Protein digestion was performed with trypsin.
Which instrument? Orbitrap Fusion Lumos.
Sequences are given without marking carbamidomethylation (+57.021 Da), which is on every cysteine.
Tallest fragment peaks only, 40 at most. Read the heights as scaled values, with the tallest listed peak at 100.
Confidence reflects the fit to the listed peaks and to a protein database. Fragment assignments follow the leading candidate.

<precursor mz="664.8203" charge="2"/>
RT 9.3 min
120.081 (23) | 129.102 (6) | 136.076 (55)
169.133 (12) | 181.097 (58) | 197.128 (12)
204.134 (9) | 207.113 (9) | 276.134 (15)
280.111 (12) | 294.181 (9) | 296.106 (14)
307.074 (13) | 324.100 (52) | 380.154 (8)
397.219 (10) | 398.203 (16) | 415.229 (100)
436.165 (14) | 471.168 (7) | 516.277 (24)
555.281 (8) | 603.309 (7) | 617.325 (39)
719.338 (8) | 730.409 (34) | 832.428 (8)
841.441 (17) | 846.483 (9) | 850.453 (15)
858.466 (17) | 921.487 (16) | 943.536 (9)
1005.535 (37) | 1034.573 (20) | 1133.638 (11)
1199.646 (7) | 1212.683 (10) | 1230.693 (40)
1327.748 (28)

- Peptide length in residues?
  11 residues long.

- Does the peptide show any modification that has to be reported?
  The answer is no.

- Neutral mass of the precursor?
  Applying (m/z − 1.00728) × 2 yields 1327.626 Da.

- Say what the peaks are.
  120.081: imm F
129.102: y(1)-H2O
136.076: imm Y
204.134: y(2)
276.134: internal FQ
296.106: a(2)
324.100: b(2)
397.219: y(4)-H2O
398.203: y(4)-NH3
415.229: y(4)
436.165: internal CFQ
471.168: b(3)
516.277: y(5)
617.325: y(6)
730.409: y(7)
841.441: y(8)-NH3
858.466: y(8)
1005.535: y(9)

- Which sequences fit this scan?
  1. YCFQITTPNGK	99%